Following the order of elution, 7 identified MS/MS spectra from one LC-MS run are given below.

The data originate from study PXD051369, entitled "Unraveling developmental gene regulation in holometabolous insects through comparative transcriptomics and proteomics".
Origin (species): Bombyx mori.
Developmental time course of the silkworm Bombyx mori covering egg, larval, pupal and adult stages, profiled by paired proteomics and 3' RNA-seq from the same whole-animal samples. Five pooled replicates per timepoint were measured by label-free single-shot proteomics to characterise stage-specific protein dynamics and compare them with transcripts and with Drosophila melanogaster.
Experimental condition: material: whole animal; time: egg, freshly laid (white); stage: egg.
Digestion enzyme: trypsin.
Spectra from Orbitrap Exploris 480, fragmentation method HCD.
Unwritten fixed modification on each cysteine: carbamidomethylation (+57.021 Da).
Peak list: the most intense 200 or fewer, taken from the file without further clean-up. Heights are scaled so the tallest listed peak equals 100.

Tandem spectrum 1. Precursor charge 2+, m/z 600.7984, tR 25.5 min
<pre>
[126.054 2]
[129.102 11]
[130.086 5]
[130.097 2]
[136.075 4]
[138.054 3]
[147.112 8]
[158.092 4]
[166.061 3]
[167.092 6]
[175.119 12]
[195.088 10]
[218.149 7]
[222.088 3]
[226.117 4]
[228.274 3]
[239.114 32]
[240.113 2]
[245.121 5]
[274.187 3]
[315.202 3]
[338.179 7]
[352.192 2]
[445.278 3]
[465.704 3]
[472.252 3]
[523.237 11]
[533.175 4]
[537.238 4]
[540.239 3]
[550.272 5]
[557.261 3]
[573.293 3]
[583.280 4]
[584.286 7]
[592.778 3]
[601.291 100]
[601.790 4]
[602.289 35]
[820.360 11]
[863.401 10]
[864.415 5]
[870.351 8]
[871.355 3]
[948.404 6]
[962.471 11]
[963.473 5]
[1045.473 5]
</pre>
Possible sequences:
#1 THVSDTDNIAK (near certain, 99%)
Theoretical neutral mass: 1199.5782 Da; Matched intensity: 29%; Observed mass: 1199.582 Da; Order not fixed by the main ion series: S4-D5, T6-D7
Ion assignments:
147.112 y1
218.149 y2
445.278 y4
863.401 y8
962.471 y9
550.272 y10++
239.114 b2
338.179 b3
540.239 b5
870.351 b8
129.102 y1-H2O
130.086 y1-NH3
871.355 b8 M+1
963.473 y9 M+1

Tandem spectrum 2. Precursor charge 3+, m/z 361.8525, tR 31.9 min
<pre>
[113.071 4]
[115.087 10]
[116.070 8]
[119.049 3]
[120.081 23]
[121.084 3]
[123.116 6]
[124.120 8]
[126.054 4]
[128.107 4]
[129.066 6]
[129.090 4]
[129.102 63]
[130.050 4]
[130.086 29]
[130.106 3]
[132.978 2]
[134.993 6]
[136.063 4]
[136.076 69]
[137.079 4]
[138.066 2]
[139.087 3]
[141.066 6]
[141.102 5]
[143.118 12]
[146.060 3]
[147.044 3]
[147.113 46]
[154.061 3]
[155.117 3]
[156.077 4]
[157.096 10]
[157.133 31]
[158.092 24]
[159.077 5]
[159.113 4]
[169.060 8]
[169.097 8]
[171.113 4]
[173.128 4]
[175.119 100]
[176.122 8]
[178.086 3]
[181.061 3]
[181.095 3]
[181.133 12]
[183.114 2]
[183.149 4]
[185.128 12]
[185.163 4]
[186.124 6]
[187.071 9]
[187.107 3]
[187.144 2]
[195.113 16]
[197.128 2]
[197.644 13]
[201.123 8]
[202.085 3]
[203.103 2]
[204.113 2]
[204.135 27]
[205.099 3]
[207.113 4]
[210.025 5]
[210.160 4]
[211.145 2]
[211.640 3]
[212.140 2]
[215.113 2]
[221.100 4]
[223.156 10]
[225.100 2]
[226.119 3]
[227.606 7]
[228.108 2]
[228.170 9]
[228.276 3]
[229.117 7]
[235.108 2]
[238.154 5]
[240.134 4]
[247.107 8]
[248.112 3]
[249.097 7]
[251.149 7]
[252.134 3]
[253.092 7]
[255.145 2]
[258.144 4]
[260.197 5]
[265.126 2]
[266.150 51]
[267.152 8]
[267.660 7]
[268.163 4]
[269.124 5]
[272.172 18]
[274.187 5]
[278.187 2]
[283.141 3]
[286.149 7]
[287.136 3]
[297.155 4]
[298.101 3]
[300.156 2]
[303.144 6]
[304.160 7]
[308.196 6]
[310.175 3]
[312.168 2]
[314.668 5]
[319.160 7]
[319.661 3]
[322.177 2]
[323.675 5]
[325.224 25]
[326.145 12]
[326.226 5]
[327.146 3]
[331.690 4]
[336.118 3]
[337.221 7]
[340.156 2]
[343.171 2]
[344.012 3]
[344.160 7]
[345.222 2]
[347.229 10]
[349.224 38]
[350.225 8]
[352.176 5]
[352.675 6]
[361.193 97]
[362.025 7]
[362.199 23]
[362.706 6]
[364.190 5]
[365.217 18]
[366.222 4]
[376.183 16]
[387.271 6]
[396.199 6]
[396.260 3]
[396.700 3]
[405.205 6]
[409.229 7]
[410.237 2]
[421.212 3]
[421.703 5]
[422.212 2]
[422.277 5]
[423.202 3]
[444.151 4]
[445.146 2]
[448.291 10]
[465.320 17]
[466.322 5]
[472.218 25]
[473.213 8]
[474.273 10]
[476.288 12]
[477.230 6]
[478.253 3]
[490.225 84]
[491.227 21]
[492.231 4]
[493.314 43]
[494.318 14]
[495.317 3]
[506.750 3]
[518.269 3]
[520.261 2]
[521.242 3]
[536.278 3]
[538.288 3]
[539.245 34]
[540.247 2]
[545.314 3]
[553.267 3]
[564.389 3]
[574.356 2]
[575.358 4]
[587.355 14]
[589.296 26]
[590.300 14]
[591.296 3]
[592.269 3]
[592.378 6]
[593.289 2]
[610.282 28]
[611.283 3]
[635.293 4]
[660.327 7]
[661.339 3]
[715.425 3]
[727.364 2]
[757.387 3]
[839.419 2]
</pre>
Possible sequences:
#1 AGLDHLSNEK (very likely, 90%)
Theoretical neutral mass: 1082.5356 Da; Matched intensity: 9%; Observed mass: 1082.536 Da; Order not fixed by the main ion series: A1-G2, H5-L6, S7-E9
Ion assignments:
147.113 y1
477.230 y4
364.190 y6++
421.703 y7++
129.066 b2
304.160 b6++
129.102 y1-H2O
130.086 y1-NH3
258.144 y2-H2O
130.106 y1-H2O M+1
Probably co-isolated: KVPPAVEGER, 3+, precursor 361.20. Ions: y1 175.119, b2 228.170, b3 325.224, b4 422.277, y4 490.225, b5 493.314, y5 589.296, b6 592.378, y6 660.327, y7 757.387

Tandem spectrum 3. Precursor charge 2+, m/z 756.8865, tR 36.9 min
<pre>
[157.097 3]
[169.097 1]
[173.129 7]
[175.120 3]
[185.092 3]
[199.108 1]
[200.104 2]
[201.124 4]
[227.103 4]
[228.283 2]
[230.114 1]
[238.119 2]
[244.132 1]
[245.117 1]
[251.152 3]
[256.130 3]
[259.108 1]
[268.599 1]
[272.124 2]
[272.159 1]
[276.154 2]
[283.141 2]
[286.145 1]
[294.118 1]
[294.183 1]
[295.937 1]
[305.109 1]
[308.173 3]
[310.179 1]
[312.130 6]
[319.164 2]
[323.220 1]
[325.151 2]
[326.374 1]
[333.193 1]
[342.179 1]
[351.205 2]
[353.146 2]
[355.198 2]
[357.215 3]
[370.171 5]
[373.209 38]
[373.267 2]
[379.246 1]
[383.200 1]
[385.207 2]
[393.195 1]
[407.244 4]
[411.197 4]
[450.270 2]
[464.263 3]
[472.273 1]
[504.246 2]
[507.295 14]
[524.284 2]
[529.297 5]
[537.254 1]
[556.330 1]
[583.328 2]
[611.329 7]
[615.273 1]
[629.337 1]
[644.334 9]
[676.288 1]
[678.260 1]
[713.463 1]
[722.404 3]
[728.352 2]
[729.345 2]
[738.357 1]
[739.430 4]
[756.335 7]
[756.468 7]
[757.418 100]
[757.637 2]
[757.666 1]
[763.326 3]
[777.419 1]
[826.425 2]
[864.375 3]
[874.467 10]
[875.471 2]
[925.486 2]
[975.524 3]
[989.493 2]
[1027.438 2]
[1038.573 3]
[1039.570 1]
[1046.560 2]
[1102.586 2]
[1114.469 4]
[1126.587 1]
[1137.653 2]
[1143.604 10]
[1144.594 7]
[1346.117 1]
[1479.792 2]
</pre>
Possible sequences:
#1 SPANPATPSSSQQIK (near certain, 99%)
Theoretical neutral mass: 1511.7580 Da; Matched intensity: 13%; Observed mass: 1511.758 Da; Order not fixed by the main ion series: S1-P2, S9-K15
Ion assignments:
777.419 y7
874.467 y8
975.524 y9
1046.560 y10
1143.604 y11
629.337 y12++
185.092 b2
256.130 b3
370.171 b4
1126.587 y11-NH3
238.119 b3-H2O
353.146 b4-NH3
157.097 a2
342.179 a4
875.471 y8 M+1

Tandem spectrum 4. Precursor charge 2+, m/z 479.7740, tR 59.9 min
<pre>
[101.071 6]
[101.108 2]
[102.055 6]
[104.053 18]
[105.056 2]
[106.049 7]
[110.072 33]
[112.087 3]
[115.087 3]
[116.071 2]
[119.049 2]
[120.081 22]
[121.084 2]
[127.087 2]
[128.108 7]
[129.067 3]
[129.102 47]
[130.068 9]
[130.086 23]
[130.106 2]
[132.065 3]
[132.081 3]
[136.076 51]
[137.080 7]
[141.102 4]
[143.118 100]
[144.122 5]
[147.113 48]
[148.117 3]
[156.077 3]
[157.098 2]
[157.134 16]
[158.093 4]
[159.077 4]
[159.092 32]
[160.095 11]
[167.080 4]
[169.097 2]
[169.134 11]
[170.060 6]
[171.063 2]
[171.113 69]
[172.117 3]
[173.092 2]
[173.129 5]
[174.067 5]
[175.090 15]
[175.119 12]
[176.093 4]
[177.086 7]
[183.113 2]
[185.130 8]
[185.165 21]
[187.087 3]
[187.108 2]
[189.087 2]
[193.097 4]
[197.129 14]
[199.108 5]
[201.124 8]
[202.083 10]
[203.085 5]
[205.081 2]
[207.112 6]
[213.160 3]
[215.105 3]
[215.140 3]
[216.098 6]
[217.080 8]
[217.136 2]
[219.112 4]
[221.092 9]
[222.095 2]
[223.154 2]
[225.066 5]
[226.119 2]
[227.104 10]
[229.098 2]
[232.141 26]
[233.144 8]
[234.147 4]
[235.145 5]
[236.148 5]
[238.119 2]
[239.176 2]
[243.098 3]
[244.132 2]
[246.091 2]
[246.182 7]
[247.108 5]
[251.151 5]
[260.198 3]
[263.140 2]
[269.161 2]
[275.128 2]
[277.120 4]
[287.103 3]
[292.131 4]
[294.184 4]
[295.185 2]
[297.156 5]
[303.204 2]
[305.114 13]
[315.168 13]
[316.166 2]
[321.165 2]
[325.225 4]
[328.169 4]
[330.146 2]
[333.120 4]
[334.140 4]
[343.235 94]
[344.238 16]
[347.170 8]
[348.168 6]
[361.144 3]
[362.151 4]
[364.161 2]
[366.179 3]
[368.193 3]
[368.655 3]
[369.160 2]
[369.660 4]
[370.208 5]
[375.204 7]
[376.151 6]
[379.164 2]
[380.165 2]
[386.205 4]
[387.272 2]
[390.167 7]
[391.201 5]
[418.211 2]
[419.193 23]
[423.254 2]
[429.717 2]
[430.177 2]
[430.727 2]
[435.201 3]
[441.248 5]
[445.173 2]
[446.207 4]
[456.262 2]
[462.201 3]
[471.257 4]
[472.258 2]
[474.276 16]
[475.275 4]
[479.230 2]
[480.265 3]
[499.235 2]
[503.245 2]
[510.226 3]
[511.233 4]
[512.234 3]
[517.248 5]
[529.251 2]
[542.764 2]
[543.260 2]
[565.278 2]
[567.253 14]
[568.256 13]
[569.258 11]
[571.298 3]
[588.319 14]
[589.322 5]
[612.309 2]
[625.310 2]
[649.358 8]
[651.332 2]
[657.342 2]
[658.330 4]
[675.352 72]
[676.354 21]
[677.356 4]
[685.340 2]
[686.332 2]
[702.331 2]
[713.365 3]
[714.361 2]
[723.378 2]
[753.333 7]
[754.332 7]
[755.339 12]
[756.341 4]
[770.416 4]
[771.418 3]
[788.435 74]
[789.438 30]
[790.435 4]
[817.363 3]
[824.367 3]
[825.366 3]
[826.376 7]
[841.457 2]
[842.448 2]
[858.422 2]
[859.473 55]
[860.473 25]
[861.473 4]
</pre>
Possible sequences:
#1 VALSNMPVK (near certain, 99%)
Theoretical neutral mass: 957.5317 Da; Matched intensity: 53%; Observed mass: 957.533 Da; Order not fixed by the main ion series: none
Ion assignments:
147.113 y1
246.182 y2
343.235 y3
474.276 y4
588.319 y5
675.352 y6
788.435 y7
859.473 y8
171.113 b2
713.365 b7
129.102 y1-H2O
130.086 y1-NH3
325.225 y3-H2O
456.262 y4-H2O
571.298 y5-NH3
657.342 y6-H2O
658.330 y6-NH3
386.205 y7-NH3++
841.457 y8-H2O
842.448 y8-NH3
143.118 a2
471.257 p-NH3++
157.134 internal-AL-CO
169.134 internal-PV-CO
173.129 internal-LS-CO
183.113 internal-LS-H2O
185.130 internal-AL
197.129 internal-PV
201.124 internal-LS
202.083 internal-SN
246.091 internal-NM
297.156 internal-LSN-H2O
315.168 internal-LSN
328.169 internal-MPV
430.177 internal-SNMP
446.207 internal-LSNM
101.108 immonium K
104.053 immonium M
105.056 immonium M M+1
130.106 y1-H2O M+1
144.122 a2 M+1
148.117 y1 M+1
172.117 b2 M+1
344.238 y3 M+1
475.275 y4 M+1
589.322 y5 M+1
676.354 y6 M+1
677.356 y6 M+2
789.438 y7 M+1
790.435 y7 M+2
860.473 y8 M+1
861.473 y8 M+2

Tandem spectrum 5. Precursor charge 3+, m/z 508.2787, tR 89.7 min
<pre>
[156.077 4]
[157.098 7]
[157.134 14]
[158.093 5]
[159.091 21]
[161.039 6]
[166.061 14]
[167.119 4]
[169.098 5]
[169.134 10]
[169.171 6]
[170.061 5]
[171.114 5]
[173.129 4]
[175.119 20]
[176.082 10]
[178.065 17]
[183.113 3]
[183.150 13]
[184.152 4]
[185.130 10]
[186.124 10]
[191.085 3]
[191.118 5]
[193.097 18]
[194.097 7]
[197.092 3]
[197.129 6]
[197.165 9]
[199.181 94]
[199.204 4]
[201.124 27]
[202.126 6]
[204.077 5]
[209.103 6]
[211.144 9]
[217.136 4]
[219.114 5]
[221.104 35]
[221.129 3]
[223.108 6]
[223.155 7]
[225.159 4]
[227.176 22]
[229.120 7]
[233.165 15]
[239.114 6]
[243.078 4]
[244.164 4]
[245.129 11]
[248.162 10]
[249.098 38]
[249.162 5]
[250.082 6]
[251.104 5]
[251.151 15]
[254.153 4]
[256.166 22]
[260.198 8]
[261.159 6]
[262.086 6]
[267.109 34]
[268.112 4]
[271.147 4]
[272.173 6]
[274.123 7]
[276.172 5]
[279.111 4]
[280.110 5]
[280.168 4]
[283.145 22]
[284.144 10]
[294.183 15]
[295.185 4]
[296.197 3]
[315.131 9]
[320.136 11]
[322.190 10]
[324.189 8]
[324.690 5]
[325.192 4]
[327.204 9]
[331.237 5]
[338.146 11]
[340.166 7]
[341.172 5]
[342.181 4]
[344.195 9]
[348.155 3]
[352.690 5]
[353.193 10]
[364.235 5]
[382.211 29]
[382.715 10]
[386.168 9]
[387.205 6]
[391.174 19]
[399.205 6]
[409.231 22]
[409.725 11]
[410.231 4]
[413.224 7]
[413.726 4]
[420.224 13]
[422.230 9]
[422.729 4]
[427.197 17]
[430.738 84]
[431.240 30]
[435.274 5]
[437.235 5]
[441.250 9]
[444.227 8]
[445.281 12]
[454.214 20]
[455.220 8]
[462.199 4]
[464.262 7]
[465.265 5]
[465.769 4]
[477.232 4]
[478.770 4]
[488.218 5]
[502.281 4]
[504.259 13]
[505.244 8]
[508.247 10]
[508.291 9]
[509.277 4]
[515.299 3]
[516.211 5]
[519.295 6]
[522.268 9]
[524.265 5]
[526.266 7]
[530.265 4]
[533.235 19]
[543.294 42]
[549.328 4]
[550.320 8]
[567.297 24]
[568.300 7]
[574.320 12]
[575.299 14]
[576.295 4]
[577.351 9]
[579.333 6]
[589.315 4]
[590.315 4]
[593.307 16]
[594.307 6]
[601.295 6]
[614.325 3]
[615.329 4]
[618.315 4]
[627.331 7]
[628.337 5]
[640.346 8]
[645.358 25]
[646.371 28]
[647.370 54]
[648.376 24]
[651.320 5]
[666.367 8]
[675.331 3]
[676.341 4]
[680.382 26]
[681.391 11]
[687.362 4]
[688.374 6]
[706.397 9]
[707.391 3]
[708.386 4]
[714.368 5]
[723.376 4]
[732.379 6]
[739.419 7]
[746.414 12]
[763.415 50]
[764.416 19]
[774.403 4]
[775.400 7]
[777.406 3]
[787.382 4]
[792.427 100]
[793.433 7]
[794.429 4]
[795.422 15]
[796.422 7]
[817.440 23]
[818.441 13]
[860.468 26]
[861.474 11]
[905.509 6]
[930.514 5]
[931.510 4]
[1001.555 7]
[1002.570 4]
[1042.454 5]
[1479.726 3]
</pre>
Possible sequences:
#1 EHAALAIHLLCFK (near certain, 99%)
Theoretical neutral mass: 1521.8126 Da; Matched intensity: 23%; Observed mass: 1521.814 Da; Order not fixed by the main ion series: A4-L5, F12-K13
Ion assignments:
294.183 y2
454.214 y3
567.297 y4
680.382 y5
817.440 y6
409.231 y6++
930.514 y7
1001.555 y8
465.265 y12+++
267.109 b2
338.146 b3
522.268 b5
593.307 b6
706.397 b7
422.230 b8++
478.770 b9++
615.329 b11++
276.172 y2-H2O
249.098 b2-H2O
320.136 b3-H2O
391.174 b4-H2O
504.259 b5-H2O
575.299 b6-H2O
688.374 b7-H2O
413.224 b8-H2O++
239.114 a2
502.281 p-H2O+++
256.166 internal-AAL
322.190 internal-AIH
327.204 internal-AALA
364.235 internal-IHL
387.205 internal-LLC
435.274 internal-LAIH
524.265 internal-HLLC
268.112 b2 M+1
295.185 y2 M+1
413.726 b8-H2O++ M+1
422.729 b8++ M+1
455.220 y3 M+1
568.300 y4 M+1
594.307 b6 M+1
681.391 y5 M+1
818.441 y6 M+1
931.510 y7 M+1

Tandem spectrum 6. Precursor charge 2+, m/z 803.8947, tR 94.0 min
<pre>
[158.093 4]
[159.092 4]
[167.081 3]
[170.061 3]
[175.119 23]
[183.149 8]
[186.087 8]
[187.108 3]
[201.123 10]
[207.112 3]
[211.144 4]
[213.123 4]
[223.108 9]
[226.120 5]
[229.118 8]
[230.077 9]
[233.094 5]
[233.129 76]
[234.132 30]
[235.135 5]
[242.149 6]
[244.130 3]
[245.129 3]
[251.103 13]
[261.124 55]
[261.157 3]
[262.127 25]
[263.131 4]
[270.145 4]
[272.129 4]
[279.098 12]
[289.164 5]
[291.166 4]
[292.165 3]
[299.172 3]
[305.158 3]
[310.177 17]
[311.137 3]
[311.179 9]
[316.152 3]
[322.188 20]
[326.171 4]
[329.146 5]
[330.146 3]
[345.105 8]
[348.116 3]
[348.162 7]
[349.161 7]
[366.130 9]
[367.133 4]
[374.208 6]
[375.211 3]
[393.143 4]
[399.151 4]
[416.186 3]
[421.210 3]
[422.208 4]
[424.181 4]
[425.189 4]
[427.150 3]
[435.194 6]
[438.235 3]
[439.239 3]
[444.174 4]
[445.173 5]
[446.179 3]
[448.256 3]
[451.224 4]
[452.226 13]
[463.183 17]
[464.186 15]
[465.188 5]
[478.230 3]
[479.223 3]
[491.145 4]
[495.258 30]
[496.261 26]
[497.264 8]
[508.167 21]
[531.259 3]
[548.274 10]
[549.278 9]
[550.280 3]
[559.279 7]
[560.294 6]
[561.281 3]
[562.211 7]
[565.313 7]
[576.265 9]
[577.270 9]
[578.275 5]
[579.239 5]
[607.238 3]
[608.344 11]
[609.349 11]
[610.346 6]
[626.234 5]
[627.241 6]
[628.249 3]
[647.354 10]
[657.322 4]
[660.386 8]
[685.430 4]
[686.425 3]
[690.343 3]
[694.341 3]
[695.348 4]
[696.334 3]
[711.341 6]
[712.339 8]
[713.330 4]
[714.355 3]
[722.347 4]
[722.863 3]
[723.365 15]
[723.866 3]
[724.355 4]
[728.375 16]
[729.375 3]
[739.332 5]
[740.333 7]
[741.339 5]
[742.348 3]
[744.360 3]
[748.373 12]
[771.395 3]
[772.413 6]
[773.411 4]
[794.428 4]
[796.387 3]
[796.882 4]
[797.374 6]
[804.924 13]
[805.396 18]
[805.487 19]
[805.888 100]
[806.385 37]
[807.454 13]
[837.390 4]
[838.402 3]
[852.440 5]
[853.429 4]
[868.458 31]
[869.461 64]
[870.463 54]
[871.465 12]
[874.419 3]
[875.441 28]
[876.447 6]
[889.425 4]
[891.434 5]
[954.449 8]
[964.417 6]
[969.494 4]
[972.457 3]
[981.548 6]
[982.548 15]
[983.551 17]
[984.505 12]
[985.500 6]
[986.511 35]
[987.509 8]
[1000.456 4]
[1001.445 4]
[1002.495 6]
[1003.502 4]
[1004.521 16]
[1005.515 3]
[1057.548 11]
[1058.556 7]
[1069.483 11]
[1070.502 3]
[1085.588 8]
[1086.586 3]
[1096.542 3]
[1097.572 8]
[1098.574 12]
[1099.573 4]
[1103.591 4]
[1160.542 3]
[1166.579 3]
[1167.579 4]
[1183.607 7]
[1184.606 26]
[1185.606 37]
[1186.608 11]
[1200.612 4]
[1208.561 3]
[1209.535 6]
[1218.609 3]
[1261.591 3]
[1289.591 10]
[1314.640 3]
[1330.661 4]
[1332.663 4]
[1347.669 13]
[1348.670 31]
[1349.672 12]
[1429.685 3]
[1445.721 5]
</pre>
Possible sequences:
#1 YPYSDLPYIGQYK (near certain, 99%)
Theoretical neutral mass: 1605.7715 Da; Matched intensity: 20%; Observed mass: 1605.775 Da; Order not fixed by the main ion series: Y1-P2, S4-D5, Y12-K13
Ion assignments:
310.177 y2
438.235 y3
495.258 y4
608.344 y5
771.395 y6
868.458 y7
981.548 y8
1183.607 y10
261.124 b2
424.181 b3
739.332 b6
292.165 y2-H2O
421.210 y3-NH3
478.230 y4-NH3
1166.579 y10-NH3
233.129 a2
711.341 a6
299.172 internal-IGQ
316.152 internal-SDL
326.171 internal-DLP
366.130 internal-YSD
374.208 internal-LPY
463.183 internal-PYSD
576.265 internal-PYSDL
234.132 a2 M+1
235.135 a2 M+2
367.133 internal-YSD M+1
375.211 internal-LPY M+1
1167.579 y10-NH3 M+1

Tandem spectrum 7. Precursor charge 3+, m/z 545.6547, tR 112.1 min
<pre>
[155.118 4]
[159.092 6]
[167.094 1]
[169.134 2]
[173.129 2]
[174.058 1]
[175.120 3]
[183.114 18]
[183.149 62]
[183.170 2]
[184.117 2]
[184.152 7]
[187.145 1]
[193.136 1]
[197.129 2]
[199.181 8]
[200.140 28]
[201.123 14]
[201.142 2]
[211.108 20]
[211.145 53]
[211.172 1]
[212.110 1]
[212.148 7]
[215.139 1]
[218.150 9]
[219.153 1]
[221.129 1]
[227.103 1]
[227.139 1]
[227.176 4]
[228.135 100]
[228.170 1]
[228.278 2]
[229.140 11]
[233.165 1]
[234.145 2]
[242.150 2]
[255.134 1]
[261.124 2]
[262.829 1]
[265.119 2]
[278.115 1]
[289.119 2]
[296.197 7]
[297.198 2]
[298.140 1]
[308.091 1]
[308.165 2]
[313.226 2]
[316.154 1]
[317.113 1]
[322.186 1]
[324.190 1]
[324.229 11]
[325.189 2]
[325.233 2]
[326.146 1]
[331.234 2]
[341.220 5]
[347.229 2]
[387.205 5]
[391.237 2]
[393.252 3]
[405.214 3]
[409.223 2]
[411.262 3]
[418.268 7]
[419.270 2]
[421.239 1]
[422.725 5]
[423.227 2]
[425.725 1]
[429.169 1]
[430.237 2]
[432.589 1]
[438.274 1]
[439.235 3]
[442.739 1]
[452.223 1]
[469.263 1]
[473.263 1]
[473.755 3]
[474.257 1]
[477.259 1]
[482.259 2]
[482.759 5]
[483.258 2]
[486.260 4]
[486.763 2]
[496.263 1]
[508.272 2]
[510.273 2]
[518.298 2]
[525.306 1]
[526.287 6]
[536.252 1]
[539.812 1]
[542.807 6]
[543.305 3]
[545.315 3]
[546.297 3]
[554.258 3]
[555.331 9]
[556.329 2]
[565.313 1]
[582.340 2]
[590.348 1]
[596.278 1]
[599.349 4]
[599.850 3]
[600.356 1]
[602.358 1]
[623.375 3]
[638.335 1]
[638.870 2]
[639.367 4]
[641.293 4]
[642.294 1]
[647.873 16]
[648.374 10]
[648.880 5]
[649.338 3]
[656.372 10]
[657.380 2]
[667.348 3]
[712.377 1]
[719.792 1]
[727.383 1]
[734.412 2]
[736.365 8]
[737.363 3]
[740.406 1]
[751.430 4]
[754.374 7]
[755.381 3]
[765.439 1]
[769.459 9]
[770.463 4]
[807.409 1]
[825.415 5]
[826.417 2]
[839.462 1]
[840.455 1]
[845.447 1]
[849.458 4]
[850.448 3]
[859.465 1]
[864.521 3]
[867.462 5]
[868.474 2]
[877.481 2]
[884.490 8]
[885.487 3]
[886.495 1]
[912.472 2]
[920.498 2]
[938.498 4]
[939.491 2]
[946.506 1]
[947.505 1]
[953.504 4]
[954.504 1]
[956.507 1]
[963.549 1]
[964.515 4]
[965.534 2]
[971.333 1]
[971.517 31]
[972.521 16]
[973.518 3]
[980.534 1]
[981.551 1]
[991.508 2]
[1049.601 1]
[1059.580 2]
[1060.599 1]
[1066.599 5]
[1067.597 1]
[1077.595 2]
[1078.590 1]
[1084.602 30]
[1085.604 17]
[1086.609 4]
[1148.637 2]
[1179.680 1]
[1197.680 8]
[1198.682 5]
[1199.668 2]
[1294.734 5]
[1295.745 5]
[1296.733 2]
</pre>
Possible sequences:
#1 INIPLLSDLTHSIAK (near certain, 99%)
Theoretical neutral mass: 1633.9403 Da; Matched intensity: 71%; Observed mass: 1633.942 Da; Order not fixed by the main ion series: I1-N2, A14-K15
Ion assignments:
218.150 y2
331.234 y3
418.268 y4
555.331 y5
656.372 y6
769.459 y7
884.490 y8
442.739 y8++
971.517 y9
486.260 y9++
1084.602 y10
542.807 y10++
1197.680 y11
599.349 y11++
1294.734 y12
647.873 y12++
228.135 b2
341.220 b3
438.274 b4
201.123 y2-NH3
867.462 y8-NH3
953.504 y9-H2O
477.259 y9-H2O++
1066.599 y10-H2O
1179.680 y11-H2O
590.348 y11-H2O++
638.870 y12-H2O++
639.367 y12-NH3++
211.108 b2-NH3
324.190 b3-NH3
421.239 b4-NH3
849.458 b8-NH3
1199.668 b11-H2O
200.140 a2
313.226 a3
183.149 internal-IP-CO
187.145 internal-LT-CO
197.129 internal-LT-H2O
199.181 internal-LL-CO
211.145 internal-IP
215.139 internal-LT
227.176 internal-LL
324.229 internal-IPL
325.189 internal-NIP
326.146 internal-THS
409.223 internal-HSIA
411.262 internal-PLLS
526.287 internal-PLLSD
184.152 internal-IP-CO M+1
201.142 a2 M+1
212.110 b2-NH3 M+1
212.148 internal-IP M+1
219.153 y2 M+1
229.140 b2 M+1
325.233 internal-IPL M+1
419.270 y4 M+1
486.763 y9++ M+1
543.305 y10++ M+1
599.850 y11++ M+1
600.356 y11++ M+2
648.374 y12++ M+1
648.880 y12++ M+2
657.380 y6 M+1
770.463 y7 M+1
885.487 y8 M+1
886.495 y8 M+2
954.504 y9-H2O M+1
972.521 y9 M+1
973.518 y9 M+2
1067.597 y10-H2O M+1
1085.604 y10 M+1
1086.609 y10 M+2
1198.682 y11 M+1
1295.745 y12 M+1